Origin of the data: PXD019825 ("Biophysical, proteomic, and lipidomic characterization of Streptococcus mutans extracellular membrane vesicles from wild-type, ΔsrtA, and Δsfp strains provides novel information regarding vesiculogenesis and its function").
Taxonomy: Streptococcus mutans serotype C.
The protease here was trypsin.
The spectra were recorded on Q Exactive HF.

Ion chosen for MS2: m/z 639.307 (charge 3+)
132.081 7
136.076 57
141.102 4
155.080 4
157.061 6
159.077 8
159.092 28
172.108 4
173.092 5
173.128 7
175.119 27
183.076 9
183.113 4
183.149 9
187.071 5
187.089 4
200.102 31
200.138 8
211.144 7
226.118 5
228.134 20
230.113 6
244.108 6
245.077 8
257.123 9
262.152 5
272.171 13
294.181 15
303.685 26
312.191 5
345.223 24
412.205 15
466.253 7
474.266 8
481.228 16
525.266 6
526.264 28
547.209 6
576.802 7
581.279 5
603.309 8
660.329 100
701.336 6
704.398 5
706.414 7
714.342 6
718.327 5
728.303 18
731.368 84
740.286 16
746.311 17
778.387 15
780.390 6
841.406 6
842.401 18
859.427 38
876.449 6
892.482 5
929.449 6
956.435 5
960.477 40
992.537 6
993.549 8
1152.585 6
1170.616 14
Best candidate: AQGWSDTPLTQAGEEGIR (very strong, 99%)
PTMs: none
Elemental formula: C81H126N24O30
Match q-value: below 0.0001
Precursor neutral mass: 1914.899 Da
Stretches of unproven order: A1-Q2, W4-T7, P8-L9, G16-I17
Peak assignments: 159.077 = GE-CO internal, 159.092 = imm(W), 172.108 = a2, 175.119 = y1, 183.076 = b2-NH3, 183.149 = PL-CO internal, 187.071 = GE internal, 200.102 = b2, 211.144 = PL internal, 230.113 = TQ internal, 244.108 = GW internal, 257.123 = b3, 294.181 = TPL-H2O internal, 312.191 = TPL internal, 345.223 = y3, 474.266 = y4, 576.802 = y11-H2O(2+), 603.309 = y5, 660.329 = y6, 714.342 = y7-NH3, 728.303 = b7-H2O, 731.368 = y7, 746.311 = b7, 841.406 = y8-H2O, 842.401 = y8-NH3, 859.427 = y8, 956.435 = b9, 960.477 = y9, 1152.585 = y11-H2O, 1170.616 = y11